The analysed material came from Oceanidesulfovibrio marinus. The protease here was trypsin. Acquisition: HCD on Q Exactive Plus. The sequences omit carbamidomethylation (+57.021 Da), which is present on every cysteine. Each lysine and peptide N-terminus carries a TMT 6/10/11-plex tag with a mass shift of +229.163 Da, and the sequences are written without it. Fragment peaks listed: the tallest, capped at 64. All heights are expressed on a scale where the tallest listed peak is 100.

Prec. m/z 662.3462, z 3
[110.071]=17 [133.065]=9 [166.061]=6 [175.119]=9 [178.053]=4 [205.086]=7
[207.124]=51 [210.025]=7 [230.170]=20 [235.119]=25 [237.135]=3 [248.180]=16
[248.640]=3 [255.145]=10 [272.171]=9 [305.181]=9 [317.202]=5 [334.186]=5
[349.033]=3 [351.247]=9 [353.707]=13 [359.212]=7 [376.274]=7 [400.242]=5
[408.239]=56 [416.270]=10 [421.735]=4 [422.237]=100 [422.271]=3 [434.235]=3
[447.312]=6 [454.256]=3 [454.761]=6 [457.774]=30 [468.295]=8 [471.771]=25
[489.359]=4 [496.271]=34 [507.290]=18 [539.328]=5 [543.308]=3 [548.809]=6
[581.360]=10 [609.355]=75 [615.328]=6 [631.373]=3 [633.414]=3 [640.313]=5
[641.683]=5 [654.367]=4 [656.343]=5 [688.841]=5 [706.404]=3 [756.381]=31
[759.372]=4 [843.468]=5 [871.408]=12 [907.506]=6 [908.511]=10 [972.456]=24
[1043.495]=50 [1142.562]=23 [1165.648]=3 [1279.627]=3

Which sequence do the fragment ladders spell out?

The neutral mass of the precursor (m/z 662.3462, 3+) is 1984.017 Da.

y series, reading in from the C-terminus, initial value water plus a proton (19.018):
y1 175.119: +156.101 = R
y2 272.171: +97.052 = P
y4 468.295: +196.124 = a gap that fits P + V (order open)
y5 539.328: +71.033 = A
y7 756.381: +217.053 = a gap that fits C(+57.02) + G (order open)
y8 871.408: +115.027 = D
y9 972.456: +101.048 = T
y10 1043.495: +71.039 = A
y11 1142.562: +99.067 = V
y12 1279.627: +137.065 = H
The gap from the last y ion to the whole peptide (MH+) is 705.40, which corresponds to unidentified residues

From a start of one proton (1.007), the b ions read from the N-terminal end:
b1 359.212: +358.205 = E with the terminal +229.16
b2 496.271: +137.059 = H
b3 609.355: +113.084 = L/I
b4 706.404: +97.049 = P
b5 843.468: +137.064 = H

Partial sequence: EHLPHVATD[gap 217.053]A[gap 196.124]PR. Any L could be I.

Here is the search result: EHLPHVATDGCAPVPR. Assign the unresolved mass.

217.053 Da is GC[Carbamidomethyl], whose residues add up to 217.052.
196.124 Da is PV, whose residues add up to 196.121.
Total: 1984.015 Da calculated, 1984.017 Da from the precursor.

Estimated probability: 0.99
Identified fragments: {"immonium H": 110.071, "y1": 175.119, "PH-CO internal": 207.124, "tag ion": 230.170, "PH internal": 235.119, "HV internal": 237.135, "b2++": 248.640, "y2-NH3": 255.145, "y2": 272.171, "b3++": 305.181, "PHV internal": 334.186, "b4++": 353.707, "b1": 359.212, "b5++": 422.237, "y4": 468.295, "b6++": 471.771, "b2": 496.271, "b7++": 507.290, "y5": 539.328, "b8-H2O++": 548.809, "a3": 581.360, "b3": 609.355, "b9++": 615.328, "y12++": 640.313, "precursor-H2O+++": 656.343, "y13++": 688.841, "b4": 706.404, "y7": 756.381, "b12++": 759.372, "b5": 843.468, "y8": 871.408, "y9": 972.456, "y10": 1043.495, "y11": 1142.562, "y12": 1279.627}